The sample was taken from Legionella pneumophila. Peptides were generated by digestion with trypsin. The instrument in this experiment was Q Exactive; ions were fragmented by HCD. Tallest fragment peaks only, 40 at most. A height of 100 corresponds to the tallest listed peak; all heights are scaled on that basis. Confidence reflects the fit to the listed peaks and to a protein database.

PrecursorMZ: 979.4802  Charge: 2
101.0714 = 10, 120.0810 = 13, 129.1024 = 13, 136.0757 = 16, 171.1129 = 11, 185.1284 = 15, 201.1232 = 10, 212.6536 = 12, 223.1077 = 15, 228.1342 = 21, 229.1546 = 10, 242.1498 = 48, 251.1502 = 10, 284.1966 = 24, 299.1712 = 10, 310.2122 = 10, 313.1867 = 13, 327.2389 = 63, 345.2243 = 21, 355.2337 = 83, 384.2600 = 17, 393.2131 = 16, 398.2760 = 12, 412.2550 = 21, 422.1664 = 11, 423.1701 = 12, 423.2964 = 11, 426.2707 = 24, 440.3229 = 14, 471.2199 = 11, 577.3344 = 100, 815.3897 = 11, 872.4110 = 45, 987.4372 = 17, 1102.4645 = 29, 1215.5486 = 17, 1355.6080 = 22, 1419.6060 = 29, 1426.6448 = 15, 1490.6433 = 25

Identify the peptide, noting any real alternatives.
LGIALAGM[+15.9949]IDDGPEEDGLR
Confidence: very high, 99%

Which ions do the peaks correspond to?
345.2243 (y3), 815.3897 (y7), 872.4110 (y8), 987.4372 (y9), 1102.4645 (y10), 1215.5486 (y11), 1419.6060 (y13), 1490.6433 (y14), 171.1129 (b2), 284.1966 (b3), 355.2337 (b4), 1355.6080 (y13-CH4SO), 1426.6448 (y14-CH4SO), 327.2389 (a4), 242.1498 (internal GIA), 313.1867 (internal ALAG)

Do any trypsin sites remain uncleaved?
None present.

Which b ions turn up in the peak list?
b2, b3 and b4.

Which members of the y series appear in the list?
y3, y7, y8, y9, y10, y11, y13 and y14.

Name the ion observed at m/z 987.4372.
The signal at m/z 987.4372 corresponds to y9, namely the last 9 residues (DGPEEDGLR), charge 1+.